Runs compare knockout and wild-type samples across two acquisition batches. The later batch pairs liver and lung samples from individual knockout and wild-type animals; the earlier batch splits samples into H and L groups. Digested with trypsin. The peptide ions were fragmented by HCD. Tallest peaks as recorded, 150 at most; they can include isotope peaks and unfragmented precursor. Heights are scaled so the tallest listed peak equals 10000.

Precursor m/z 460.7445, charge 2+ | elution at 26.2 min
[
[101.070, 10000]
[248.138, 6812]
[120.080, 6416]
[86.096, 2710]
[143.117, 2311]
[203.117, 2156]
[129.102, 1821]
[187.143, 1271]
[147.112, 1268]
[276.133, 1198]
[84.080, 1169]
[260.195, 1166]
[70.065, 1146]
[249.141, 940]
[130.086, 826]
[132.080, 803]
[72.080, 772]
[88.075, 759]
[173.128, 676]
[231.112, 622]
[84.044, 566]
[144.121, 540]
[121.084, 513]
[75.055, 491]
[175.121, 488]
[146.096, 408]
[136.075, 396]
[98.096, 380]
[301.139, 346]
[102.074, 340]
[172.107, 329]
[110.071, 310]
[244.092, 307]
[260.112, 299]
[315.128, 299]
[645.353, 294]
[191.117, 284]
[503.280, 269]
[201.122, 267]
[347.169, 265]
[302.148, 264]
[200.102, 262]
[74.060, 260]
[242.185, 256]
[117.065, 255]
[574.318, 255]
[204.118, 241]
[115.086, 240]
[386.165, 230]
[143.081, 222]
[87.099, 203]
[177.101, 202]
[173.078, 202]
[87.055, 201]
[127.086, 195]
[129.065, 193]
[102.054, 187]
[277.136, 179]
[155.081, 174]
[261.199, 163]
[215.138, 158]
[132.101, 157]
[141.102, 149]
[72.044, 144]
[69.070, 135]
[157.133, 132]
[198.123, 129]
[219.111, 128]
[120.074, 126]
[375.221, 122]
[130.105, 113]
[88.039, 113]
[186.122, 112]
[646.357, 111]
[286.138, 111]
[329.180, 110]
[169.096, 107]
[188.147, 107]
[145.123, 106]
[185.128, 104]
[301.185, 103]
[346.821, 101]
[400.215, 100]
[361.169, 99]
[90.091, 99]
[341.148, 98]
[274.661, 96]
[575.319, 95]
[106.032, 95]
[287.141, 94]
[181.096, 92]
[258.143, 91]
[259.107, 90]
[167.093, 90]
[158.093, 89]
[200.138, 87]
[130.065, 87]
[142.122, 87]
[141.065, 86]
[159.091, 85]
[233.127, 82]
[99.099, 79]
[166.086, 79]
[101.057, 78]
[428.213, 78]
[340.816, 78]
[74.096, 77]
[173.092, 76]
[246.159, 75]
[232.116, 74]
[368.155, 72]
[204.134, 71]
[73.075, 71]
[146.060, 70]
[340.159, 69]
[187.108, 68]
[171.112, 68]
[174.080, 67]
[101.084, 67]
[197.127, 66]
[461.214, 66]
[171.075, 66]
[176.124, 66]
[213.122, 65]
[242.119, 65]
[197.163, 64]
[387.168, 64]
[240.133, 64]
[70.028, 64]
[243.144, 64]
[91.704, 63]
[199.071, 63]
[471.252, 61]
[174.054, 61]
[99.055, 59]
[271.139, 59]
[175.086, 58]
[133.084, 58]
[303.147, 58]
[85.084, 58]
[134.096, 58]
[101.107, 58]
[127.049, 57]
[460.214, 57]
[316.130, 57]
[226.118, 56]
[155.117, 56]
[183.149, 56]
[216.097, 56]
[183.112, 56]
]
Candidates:
1. [Carbamidomethyl]-AFAAGADIK, 0.75
2. anything else, 0.25
Identified fragments: {"84.08": "K-NH3 immonium", "85.08": "K-NH3 immonium isotope", "86.10": "L/I immonium", "87.10": "L/I immonium isotope", "88.04": "D immonium", "101.07": "a1", "101.11": "K immonium", "115.09": "int AA-CO", "120.08": "F immonium", "121.08": "F immonium isotope", "129.07": "b1", "129.10": "y1-H2O", "130.09": "y1-NH3", "130.11": "y1-H2O isotope", "143.08": "int AA", "147.11": "y1", "191.12": "int FA-CO", "200.10": "int AAG", "219.11": "int FA", "242.19": "y2-H2O", "244.09": "int GAD", "248.14": "a2", "249.14": "a2 isotope", "260.20": "y2", "261.20": "y2 isotope", "271.14": "int AAGA", "276.13": "b2", "277.14": "b2 isotope", "315.13": "int AGAD", "316.13": "int AGAD isotope", "347.17": "b3", "375.22": "y3", "503.28": "y5", "574.32": "y6", "575.32": "y6 isotope", "645.35": "y7", "646.36": "y7 isotope"}